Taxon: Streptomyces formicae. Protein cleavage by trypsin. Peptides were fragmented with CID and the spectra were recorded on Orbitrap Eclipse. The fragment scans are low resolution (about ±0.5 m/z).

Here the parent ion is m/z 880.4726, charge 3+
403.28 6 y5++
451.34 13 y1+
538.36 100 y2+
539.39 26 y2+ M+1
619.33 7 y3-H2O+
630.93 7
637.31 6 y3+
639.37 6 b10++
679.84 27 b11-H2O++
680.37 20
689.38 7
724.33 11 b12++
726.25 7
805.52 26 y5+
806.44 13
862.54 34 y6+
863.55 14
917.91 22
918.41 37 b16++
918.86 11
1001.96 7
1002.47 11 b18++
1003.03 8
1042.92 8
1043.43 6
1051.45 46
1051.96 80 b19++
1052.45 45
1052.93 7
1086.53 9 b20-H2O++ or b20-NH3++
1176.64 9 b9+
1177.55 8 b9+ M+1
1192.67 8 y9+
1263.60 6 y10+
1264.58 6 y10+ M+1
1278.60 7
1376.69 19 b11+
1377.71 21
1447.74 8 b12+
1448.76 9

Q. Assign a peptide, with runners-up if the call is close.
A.
- (+304.21)-EDLGSGAELTVASDQGPAVSK(+304.21)	almost certain, 99%

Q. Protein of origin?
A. RND multidrug efflux transporter, Acriflavin resistance protein (KY5_2148c, A0A291Q6M6), residues 313 to 333.

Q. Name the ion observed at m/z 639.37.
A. Ion: b10++. m/z: 639.37. Corresponds to the first 10 residues (EDLGSGAELT), charge 2+.

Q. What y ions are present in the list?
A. y1, y2, y3, y5, y6, y9 and y10.

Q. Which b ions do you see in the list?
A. b9, b10, b11, b12, b16, b18 and b19.